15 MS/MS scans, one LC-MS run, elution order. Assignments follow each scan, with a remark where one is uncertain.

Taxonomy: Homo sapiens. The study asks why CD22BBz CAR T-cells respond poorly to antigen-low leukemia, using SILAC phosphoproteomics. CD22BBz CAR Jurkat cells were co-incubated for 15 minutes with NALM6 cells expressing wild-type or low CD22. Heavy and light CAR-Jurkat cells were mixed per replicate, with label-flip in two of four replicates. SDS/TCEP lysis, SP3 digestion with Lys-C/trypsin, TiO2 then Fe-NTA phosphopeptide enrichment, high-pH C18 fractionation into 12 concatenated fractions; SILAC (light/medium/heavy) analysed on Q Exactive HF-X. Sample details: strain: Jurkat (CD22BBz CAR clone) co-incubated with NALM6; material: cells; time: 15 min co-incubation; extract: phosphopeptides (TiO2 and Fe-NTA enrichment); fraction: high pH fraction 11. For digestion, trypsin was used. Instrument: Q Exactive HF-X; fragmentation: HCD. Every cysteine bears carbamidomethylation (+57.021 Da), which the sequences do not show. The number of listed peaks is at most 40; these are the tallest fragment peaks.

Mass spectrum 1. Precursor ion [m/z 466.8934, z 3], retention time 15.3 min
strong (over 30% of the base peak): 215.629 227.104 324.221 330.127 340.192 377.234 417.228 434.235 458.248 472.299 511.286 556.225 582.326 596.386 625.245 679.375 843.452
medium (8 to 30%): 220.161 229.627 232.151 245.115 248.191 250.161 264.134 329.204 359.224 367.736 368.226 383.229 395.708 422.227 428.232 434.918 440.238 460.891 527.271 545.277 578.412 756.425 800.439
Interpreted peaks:
220.16: internal SK[Label:2H(4)]
227.10: internal PE
229.63: b(4)-H3PO4++
232.15: b(2)-H3PO4+
329.20: b(3)-H3PO4+
330.13: b(2)+
359.22: y(3)-H2O+
377.23: y(3)+
422.23: y(7)++
434.24: p-H3PO4+++
458.25: b(4)-H3PO4+
460.89: p-H2O+++
545.28: b(5)-H3PO4+
556.23: b(4)+
596.39: y(5)+
625.25: b(5)-H2O+
756.43: y(6)+
843.45: y(7)+
ID: R[Label:13C(6)]S[Phospho]PESCSK[Label:2H(4)]PEK[Label:2H(4)], probability 99%
Cleavages seen: 5 of 10 | From protein: Protein ENL (MLLT1, Q03111)

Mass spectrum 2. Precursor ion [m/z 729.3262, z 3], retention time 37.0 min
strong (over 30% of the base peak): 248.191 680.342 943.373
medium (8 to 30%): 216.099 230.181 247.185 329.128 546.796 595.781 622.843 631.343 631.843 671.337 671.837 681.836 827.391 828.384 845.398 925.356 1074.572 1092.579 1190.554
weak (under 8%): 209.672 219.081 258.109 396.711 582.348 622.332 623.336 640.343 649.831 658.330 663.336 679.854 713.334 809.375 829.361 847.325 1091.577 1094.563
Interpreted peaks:
219.08: b(2)+
230.18: y(2)-H2O+
248.19: y(2)+
329.13: b(3)-H2O+
546.80: y(10)-H3PO4++
595.78: y(10)++
1092.58: y(10)-H3PO4+
1190.55: y(10)+
ID: MSQCTSSTIPSSS[Phospho]QEK[Label:2H(4)]DPK[Label:2H(4)], probability 20%; MSQCTSSTIPS[Phospho]SSQEK[Label:2H(4)]DPK[Label:2H(4)], probability 20%; MSQCTSSTIPSS[Phospho]SQEK[Label:2H(4)]DPK[Label:2H(4)], probability 15%

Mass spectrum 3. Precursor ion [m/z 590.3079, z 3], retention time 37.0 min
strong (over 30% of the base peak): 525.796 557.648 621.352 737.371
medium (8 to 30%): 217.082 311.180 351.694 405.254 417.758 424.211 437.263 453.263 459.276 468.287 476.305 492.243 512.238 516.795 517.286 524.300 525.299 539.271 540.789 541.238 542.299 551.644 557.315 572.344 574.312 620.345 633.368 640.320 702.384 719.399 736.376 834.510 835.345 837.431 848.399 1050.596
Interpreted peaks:
217.08: internal TD
311.18: y(6)++
351.69: b(6)-H3PO4++
405.25: b(3)+
417.76: b(7)-H3PO4++
453.26: y(4)+
468.29: b(8)-H3PO4++
524.30: y(5)+
525.80: b(9)-H3PO4++
557.65: p-H3PO4+++
621.35: y(6)+
633.37: b(5)+
702.38: b(6)-H3PO4+
736.38: y(7)+
834.51: b(7)-H3PO4+
837.43: y(8)+
1050.60: b(9)-H3PO4+
ID: LER[Label:13C(6)]LDS[Phospho]K[Label:2H(4)]TDPASNTK[Label:2H(4)], probability 99%
Cleavages seen: 7 of 14 | From protein: Nuclear receptor coactivator 2 (NCOA2, Q15596)

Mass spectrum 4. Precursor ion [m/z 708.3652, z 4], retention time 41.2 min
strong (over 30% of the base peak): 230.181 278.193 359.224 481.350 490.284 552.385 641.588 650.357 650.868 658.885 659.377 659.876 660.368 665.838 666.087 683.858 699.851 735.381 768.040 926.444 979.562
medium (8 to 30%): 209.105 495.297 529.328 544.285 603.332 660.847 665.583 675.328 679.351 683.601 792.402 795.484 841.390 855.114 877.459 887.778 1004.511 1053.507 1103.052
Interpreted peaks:
278.19: y(2)+
359.22: internal PK[Label:2H(4)]E
481.35: y(4)+
490.28: y(9)++
529.33: b(5)+
552.39: y(5)+
603.33: y(11)++
665.84: y(23)++++
666.09: y(23)++++ isotope
683.60: y(24)++++
683.86: p-H3PO4++++
768.04: y(20)+++
795.48: y(7)+
877.46: b(16)-H3PO4++
926.44: b(16)++
979.56: y(9)+
1004.51: y(18)-H3PO4++
1053.51: y(18)++
ID: VAPK[Label:2H(4)]EPVEETDR[Label:13C(6)]PS[Phospho]PEPSNEAAK[Label:2H(4)]PR[Label:13C(6)], probability 70%; VAPK[Label:2H(4)]EPVEET[Phospho]DR[Label:13C(6)]PSPEPSNEAAK[Label:2H(4)]PR[Label:13C(6)], probability 20%
From protein: Opioid growth factor receptor-like protein 1 (OGFRL1, Q5TC84)

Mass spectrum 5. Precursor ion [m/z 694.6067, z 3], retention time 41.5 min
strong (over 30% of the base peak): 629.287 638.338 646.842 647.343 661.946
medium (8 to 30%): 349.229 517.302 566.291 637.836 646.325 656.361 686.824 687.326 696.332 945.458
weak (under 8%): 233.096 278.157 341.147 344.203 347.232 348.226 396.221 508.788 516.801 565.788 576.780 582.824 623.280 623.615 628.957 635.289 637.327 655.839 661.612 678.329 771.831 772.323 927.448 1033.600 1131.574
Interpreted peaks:
278.16: b(2)+
344.20: y(2)+
576.78: y(9)-H3PO4++
661.95: p-H3PO4+++
ID: R[Label:13C(6)]DS[Phospho]EEEFGS[Phospho]ER[Label:13C(6)]DEYR[Label:13C(6)], probability 55%

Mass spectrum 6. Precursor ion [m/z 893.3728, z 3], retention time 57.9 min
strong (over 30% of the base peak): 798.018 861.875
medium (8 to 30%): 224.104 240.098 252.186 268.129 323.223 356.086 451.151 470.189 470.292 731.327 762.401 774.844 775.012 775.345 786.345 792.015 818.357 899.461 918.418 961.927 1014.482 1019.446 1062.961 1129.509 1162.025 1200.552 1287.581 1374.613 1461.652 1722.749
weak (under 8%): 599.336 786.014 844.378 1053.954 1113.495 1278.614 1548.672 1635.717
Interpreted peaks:
252.19: y(2)+
323.22: y(3)+
356.09: b(3)+
470.29: y(4)+
599.34: y(5)+
731.33: y(13)++
762.40: y(6)+
774.84: y(14)++
775.01: y(22)+++
775.35: y(22)+++ isotope
818.36: y(15)++
861.88: y(16)++
899.46: y(7)+
918.42: y(17)++
961.93: y(18)++
1014.48: y(8)+
1019.45: y(19)++
1053.95: y(20)-H2O++
1062.96: y(20)++
1113.50: y(21)++
1129.51: y(9)+
1162.03: y(22)++
1200.55: y(10)+
1287.58: y(11)+
1374.61: y(12)+
1461.65: y(13)+
1548.67: y(14)+
1635.72: y(15)+
1722.75: y(16)+
ID: STS[Phospho]PTSDSISSSSSSADDHYEFATK[Label:2H(4)], probability 65%; S[Phospho]TSPTSDSISSSSSSADDHYEFATK[Label:2H(4)], probability 20%; ST[Phospho]SPTSDSISSSSSSADDHYEFATK[Label:2H(4)], probability 15%
From protein: Forkhead box protein N3 (FOXN3, O00409)

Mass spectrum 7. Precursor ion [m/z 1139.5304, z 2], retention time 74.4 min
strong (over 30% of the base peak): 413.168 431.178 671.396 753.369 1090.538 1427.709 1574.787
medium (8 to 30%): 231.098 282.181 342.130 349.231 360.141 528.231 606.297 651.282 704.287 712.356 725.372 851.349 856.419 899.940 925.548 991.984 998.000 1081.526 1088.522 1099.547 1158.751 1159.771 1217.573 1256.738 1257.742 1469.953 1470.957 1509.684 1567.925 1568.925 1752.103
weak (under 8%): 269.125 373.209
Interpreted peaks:
269.13: b(3)-H3PO4+
349.23: y(3)+
606.30: b(6)-H3PO4+
671.40: y(6)+
704.29: b(6)+
753.37: b(7)-H3PO4+
851.35: b(7)+
856.42: y(14)++
899.94: y(15)++
998.00: y(17)-H3PO4++
1088.52: y(9)+
1090.54: p-H3PO4++
1217.57: y(10)+
1427.71: y(12)+
1509.68: b(13)-H3PO4+
1574.79: y(13)+
ID: ANT[Phospho]LSHFPIECQEPPQPAR[Label:13C(6)], probability 90%; ANTLS[Phospho]HFPIECQEPPQPAR[Label:13C(6)], probability 10%
Cleavages seen: 8 of 18 | From protein: TBC1 domain family member 1 (TBC1D1, Q86TI0)

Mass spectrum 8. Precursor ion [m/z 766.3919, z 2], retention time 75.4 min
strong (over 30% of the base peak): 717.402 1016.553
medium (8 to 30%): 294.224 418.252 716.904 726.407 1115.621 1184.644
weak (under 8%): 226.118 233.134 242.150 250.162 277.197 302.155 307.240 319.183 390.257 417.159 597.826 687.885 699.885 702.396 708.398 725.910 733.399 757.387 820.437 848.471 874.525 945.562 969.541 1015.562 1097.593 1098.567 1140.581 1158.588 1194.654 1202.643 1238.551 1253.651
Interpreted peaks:
233.13: b(2)-NH3+
250.16: b(2)+
277.20: y(2)-NH3+
294.22: y(2)+
319.18: b(3)-H3PO4+
417.16: b(3)+
418.25: b(4)-H3PO4+
717.40: p-H3PO4++
733.40: y(5)+
757.39: p-H2O++
820.44: y(6)+
848.47: b(8)-H3PO4+
1016.55: y(8)+
1115.62: y(9)+
1140.58: b(10)-H3PO4+
1184.64: y(10)-H3PO4+
1238.55: b(10)+
ID: SR[Label:13C(6)]S[Phospho]VPVSFYEIR[Label:13C(6)], probability 95%
Cleavages seen: 6 of 11 | From protein: Rho guanine nucleotide exchange factor 18 (ARHGEF18, Q6ZSZ5)

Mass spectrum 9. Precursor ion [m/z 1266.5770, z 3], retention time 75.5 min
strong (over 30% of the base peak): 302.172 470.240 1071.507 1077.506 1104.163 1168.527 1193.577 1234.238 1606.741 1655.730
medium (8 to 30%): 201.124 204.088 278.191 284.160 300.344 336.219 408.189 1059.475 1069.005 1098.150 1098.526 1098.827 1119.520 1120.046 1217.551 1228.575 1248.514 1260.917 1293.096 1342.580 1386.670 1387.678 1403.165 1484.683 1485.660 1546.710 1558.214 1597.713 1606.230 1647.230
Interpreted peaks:
201.12: b(2)+
284.16: b(3)-H2O+
302.17: b(3)+
336.22: y(3)+
470.24: b(4)-H2O+
1069.01: y(19)-NH3++
1077.51: y(19)++
1119.52: y(20)-NH3++
1193.58: y(10)+
1342.58: b(26)-H2O++
1403.17: y(26)++
1546.71: y(13)+
1558.21: y(30)-H3PO4++
1606.74: y(31)-H3PO4++
1647.23: y(31)-NH3++
1655.73: y(31)++
ID: SLTWPPSGS[Phospho]PSHAGTTPPENGLSEHPCETEQINAK[Label:2H(4)], probability 70%; SLTWPPS[Phospho]GSPSHAGTTPPENGLSEHPCETEQINAK[Label:2H(4)], probability 15%

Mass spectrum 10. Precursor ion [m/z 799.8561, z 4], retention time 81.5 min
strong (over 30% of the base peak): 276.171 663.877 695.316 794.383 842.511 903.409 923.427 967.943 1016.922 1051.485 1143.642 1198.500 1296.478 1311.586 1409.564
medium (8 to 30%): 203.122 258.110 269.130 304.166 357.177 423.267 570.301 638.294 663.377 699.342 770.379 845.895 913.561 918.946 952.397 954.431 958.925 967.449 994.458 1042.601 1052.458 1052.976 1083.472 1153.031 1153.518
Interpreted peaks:
258.11: internal GAE
357.18: internal GAEV
638.29: y(6)+
695.32: y(7)+
794.38: y(8)+
845.90: b(15)-H3PO4++
903.41: b(16)-H3PO4++
923.43: y(9)+
952.40: b(16)++
994.46: y(10)+
1016.92: b(17)++
1051.49: y(11)+
1052.98: b(19)-H3PO4++
1153.03: b(21)-H3PO4++
ID: S[Phospho]SASELR[Label:13C(6)]R[Label:13C(6)]DSLTS[Phospho]PEDELGAEVGDEAGDK[Label:2H(4)], probability 15%; SS[Phospho]ASELR[Label:13C(6)]R[Label:13C(6)]DSLTS[Phospho]PEDELGAEVGDEAGDK[Label:2H(4)], probability 15%; SSAS[Phospho]ELR[Label:13C(6)]R[Label:13C(6)]DSLTS[Phospho]PEDELGAEVGDEAGDK[Label:2H(4)], probability 10%; SSASELR[Label:13C(6)]R[Label:13C(6)]DS[Phospho]LTS[Phospho]PEDELGAEVGDEAGDK[Label:2H(4)], probability 5%

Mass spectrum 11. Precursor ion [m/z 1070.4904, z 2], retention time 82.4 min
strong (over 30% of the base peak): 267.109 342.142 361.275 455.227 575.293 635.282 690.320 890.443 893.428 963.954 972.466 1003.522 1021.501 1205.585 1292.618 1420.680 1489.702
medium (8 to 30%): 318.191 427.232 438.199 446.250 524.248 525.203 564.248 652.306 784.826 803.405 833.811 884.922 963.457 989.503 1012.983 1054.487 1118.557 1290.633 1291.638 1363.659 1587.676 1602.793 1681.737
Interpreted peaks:
267.11: b(2)+
361.28: y(3)+
784.83: b(14)-H3PO4++
833.81: b(14)++
1021.50: p-H3PO4++
1681.74: b(15)-H3PO4+
ID: HEFM[Oxidation]SDTNLS[Phospho]EHAAIPLK[Label:2H(4)], probability 20%; HEFM[Oxidation]S[Phospho]DTNLSEHAAIPLK[Label:2H(4)], probability 20%

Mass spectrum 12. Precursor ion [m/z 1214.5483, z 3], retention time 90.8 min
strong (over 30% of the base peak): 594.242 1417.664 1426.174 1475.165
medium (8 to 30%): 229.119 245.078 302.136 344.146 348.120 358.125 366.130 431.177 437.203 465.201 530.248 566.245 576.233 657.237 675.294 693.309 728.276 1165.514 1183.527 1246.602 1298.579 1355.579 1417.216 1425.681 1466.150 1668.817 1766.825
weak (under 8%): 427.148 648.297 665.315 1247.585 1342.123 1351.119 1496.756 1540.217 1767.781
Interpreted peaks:
229.12: internal VE
302.14: internal SDV
344.15: internal DVE
348.12: b(3)-H2O+
366.13: b(3)+
431.18: internal SDVE
437.20: a(4)+
465.20: b(4)+
566.25: a(5)+
576.23: b(5)-H2O+
594.24: b(5)+
665.32: a(6)+
675.29: b(6)-H2O+
693.31: b(6)+
1342.12: y(25)-H3PO4++
1426.17: y(27)-H3PO4++
1466.15: y(27)-H2O++
1475.17: y(27)++
1496.76: y(13)-H3PO4+
1540.22: y(29)-H3PO4++
1668.82: y(15)-H3PO4+
ID: YSDVEVPASVTGYSFASDGDSGTCS[Phospho]PLR[Label:13C(6)]HSFQK[Label:2H(4)], probability 30%; YSDVEVPASVTGYSFASDGDSGTCSPLR[Label:13C(6)]HS[Phospho]FQK[Label:2H(4)], probability 20%; YSDVEVPASVTGYSFASDGDS[Phospho]GTCSPLR[Label:13C(6)]HSFQK[Label:2H(4)], probability 5%

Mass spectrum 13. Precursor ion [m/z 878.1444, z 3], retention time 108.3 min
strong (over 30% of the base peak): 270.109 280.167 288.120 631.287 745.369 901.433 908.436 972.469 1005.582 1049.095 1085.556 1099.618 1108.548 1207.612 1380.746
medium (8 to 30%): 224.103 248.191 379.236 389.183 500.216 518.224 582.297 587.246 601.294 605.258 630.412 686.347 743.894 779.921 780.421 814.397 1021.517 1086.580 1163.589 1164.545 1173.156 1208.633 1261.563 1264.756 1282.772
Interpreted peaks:
248.19: y(2)+
270.11: b(3)-H2O+
288.12: b(3)+
518.22: b(5)-H2O+
605.26: b(6)-H2O+
630.41: internal PISVTK[Label:2H(4)]
686.35: y(6)+
814.40: y(8)+
901.43: y(9)+
972.47: y(10)+
1005.58: y(20)++
1049.10: y(21)++
1085.56: y(11)+
1099.62: y(22)++
1173.16: y(23)++
1282.77: y(14)-H3PO4+
1380.75: y(14)+
ID: ESAFTSPISVTK[Label:2H(4)]PVVLASGAALSS[Phospho]PK[Label:2H(4)], probability 70%; ESAFTSPISVTK[Label:2H(4)]PVVLASGAALS[Phospho]SPK[Label:2H(4)], probability 20%
From protein: Vasculin-like protein 1 (GPBP1L1, Q9HC44)

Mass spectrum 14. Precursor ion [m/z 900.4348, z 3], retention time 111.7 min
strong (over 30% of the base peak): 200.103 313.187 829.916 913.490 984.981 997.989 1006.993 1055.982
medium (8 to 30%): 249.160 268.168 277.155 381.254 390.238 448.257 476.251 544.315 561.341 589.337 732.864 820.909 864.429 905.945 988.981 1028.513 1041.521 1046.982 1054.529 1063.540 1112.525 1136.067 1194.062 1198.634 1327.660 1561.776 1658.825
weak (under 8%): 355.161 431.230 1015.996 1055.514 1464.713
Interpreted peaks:
200.10: b(2)+
249.16: internal LY-CO
277.16: internal LY
313.19: b(3)+
381.25: y(3)+
390.24: internal LYL
448.26: a(4)+
476.25: b(4)+
561.34: a(5)+
589.34: b(5)+
732.86: y(13)++
820.91: y(15)-H2O++
829.92: y(15)++
864.43: y(16)-H3PO4++
913.49: y(8)+
1006.99: y(19)-H3PO4++
1028.51: y(9)+
1046.98: y(19)-H2O++
1055.98: y(19)++
1063.54: y(20)-H3PO4++
1112.53: y(20)++
1194.06: y(21)++
1327.66: y(12)+
1464.71: y(13)+
1561.78: y(14)+
1658.83: y(15)+
ID: AQLYLPSTS[Phospho]PPHEGLDGFAQELSR[Label:13C(6)], probability 95%
Cleavages seen: 11 of 23 | From protein: Centrobin (CNTROB, Q8N137)

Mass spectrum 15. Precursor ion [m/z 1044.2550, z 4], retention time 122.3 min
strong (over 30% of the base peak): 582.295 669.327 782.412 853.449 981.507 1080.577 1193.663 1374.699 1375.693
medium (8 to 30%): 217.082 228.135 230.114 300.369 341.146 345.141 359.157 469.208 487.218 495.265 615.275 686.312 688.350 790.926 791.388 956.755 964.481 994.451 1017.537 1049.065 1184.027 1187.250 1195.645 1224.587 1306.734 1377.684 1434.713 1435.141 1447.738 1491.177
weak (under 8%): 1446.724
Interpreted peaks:
217.08: internal SE
228.14: internal VQ
230.11: b(3)+
341.15: b(4)-H2O+
345.14: internal SEQ
359.16: b(4)+
469.21: b(5)-H2O+
487.22: b(5)+
495.27: y(4)+
582.30: y(5)+
615.28: b(6)+
669.33: y(6)+
686.31: b(7)+
782.41: y(7)+
853.45: y(8)+
956.76: b(27)+++
964.48: y(9)-NH3+
981.51: y(9)+
994.45: b(28)+++
1049.07: y(19)++
1080.58: y(10)+
1187.25: y(33)+++
1193.66: y(11)+
1306.73: y(12)+
1491.18: b(28)++
ID: AASEQQADTSGGDS[Phospho]PK[Label:2H(4)]DESK[Label:2H(4)]PPFSYAQLIVQAISSAQDR[Label:13C(6)], probability 55%; AASEQQADTS[Phospho]GGDSPK[Label:2H(4)]DESK[Label:2H(4)]PPFSYAQLIVQAISSAQDR[Label:13C(6)], probability 15%; AASEQQADTSGGDSPK[Label:2H(4)]DES[Phospho]K[Label:2H(4)]PPFSYAQLIVQAISSAQDR[Label:13C(6)], probability 10%; AASEQQADT[Phospho]SGGDSPK[Label:2H(4)]DESK[Label:2H(4)]PPFSYAQLIVQAISSAQDR[Label:13C(6)], probability 5%
From protein: Forkhead box protein K1 (FOXK1, P85037)